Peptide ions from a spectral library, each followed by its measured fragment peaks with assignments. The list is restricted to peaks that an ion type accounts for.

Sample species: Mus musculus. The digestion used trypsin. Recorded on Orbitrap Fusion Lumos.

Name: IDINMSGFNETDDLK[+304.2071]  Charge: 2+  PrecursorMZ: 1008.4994
120.080 15 F immonium
201.123 38 a2+
218.095 16 internal-NM-CO
226.082 6 internal-NE-H2O
228.133 25 internal-IN
229.118 53 b2+
244.092 11 internal-NE
246.090 29 internal-NM
305.214 27 cleaved tag
332.107 5 internal-TDD
342.201 12 b3+
343.160 33 internal-DIN
359.174 10 internal-INM
451.319 100 y1+
456.245 7 b4+
474.201 8 internal-DINM
564.403 49 y2+
679.429 45 y3+
794.456 29 y4+
895.502 40 y5+
1024.547 9 y6+
1138.590 17 y7+
Probability: 0.99

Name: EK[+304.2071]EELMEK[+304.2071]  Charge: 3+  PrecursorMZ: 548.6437
305.214 72 cleaved tag
451.319 100 y1+
544.341 48 b2-H2O+
562.351 81 b2+
580.362 76 y2+
663.399 9 a3+
673.383 23 b3-H2O+
691.393 34 b3+
711.402 50 y3+
792.441 13 a4+
802.425 20 b4-H2O+
820.435 32 b4+
824.486 12 y4+
Probability: 0.99

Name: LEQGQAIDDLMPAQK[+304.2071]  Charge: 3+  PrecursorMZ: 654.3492
141.102 29 internal-PA-CO
169.097 27 internal-PA
186.087 11 internal-QG
200.102 4 internal-QA
215.138 6 a2+
240.097 7 internal-EQ-H2O
243.133 8 b2+
257.124 9 internal-GQA
258.108 4 internal-EQ
297.155 10 internal-PAQ
305.214 30 cleaved tag
314.145 9 internal-QGQ
344.144 16 internal-IDD
365.724 4 y4-NH3++
371.192 7 b3+
415.182 6 internal-AIDD
428.214 4 b4+
451.319 100 y1+
556.272 5 b5+
561.367 20 y2-H2O+
562.351 40 y2-NH3+
579.378 54 y2+
610.282 4 b6-NH3+
627.309 19 b6+
633.388 6 y3-NH3+
650.415 55 y3+
740.393 4 b7+
747.467 93 y4+
970.446 11 b9+
Probability: 0.99